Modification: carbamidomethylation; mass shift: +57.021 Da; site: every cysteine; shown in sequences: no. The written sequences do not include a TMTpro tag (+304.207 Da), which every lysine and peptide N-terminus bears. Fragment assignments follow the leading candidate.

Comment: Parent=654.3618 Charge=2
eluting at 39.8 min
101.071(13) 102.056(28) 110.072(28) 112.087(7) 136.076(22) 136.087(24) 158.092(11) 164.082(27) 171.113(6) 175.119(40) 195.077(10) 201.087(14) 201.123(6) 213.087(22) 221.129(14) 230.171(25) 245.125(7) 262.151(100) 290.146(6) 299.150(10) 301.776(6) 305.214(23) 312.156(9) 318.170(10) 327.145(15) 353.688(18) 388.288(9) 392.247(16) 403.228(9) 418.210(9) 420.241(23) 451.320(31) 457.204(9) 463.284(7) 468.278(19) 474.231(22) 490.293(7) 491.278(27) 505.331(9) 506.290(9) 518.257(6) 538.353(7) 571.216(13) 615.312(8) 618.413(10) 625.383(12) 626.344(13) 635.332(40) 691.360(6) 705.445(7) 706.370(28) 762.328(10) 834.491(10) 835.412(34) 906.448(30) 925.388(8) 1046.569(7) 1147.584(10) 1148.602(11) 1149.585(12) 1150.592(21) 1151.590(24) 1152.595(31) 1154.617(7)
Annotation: y1 +R = 175.119 | y2 +S = 262.151 | y4 +PD = 474.231 | b1 +S = 392.247 | b2 +I = 505.331 | b3 +I = 618.413 | b4 +S = 705.445 | b5 +E = 834.491 | b7 +PD = 1046.569 | y1-NH3 = 158.092 | y2-NH3 = 245.125 | y4-NH3 = 457.204 | Imm-E = 102.056 | Imm-R-NH3 = 112.087 | whole tag = 305.214
Plausible peptides: {"SIISEPDSR": "near certain"}
Modified residues: only the fixed ones; Elemental formula: C49[13C]7H95N13[15N]2O20; Backbone bonds with an ion: 7 of 8; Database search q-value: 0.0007; Measured neutral mass: 1306.709 Da

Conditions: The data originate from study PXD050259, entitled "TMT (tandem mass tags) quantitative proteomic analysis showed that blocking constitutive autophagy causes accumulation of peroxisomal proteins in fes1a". Origin (species): Arabidopsis thaliana. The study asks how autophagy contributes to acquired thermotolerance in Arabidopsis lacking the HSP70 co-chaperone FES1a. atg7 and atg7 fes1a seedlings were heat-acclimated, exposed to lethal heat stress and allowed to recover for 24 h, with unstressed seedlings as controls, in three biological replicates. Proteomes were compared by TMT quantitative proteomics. The sample: material: seedlings; medium: MS solid medium. Protein cleavage by trypsin. Instrument = Q Exactive HF; fragmentation = HCD.